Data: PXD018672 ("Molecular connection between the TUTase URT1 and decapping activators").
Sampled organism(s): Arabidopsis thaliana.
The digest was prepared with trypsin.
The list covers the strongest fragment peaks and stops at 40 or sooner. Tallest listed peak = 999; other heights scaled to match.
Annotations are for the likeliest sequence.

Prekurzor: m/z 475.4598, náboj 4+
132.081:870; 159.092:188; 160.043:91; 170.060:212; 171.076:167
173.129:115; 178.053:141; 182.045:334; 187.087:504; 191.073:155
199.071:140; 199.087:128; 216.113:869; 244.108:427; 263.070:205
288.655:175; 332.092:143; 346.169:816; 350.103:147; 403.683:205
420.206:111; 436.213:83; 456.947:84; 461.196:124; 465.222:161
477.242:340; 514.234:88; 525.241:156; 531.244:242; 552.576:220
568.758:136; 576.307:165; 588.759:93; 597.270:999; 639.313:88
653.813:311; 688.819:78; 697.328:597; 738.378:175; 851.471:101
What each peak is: imm(W) 159.092, a(2) 216.113, b(2) 244.108, int. DM(ox) 263.070, y(5)^2 288.655, int. DM(ox)S-18 332.092, y(6)^2 346.169, int. DM(ox)S 350.103, y(7)^2 403.683, y(4) 420.206, y(12)^3 436.213, y(8)^2 461.196, y(13)^3 465.222, y(14)^3 514.234, y(9)^2 525.241, y(15)^3 552.576, y(10)^2 568.758, y(5) 576.307, y(11)-17^2 588.759, y(11)^2 597.270, y(12)^2 653.813, y(13)-17^2 688.819, y(13)^2 697.328
Likeliest peptide: GWDM(ox)SLGSKDDDRGMGR, probability 0.99
PTMs: oxidation on M4; Formula: C75H119N25O29S2; Calculated monoisotopic mass: 1897.8047 Da; Matched intensity: 63%; Cleavages seen: 12 of 16; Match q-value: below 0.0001; Measured neutral mass: 1897.810 Da; Residues the ladder does not order: G1-W2, G14-R17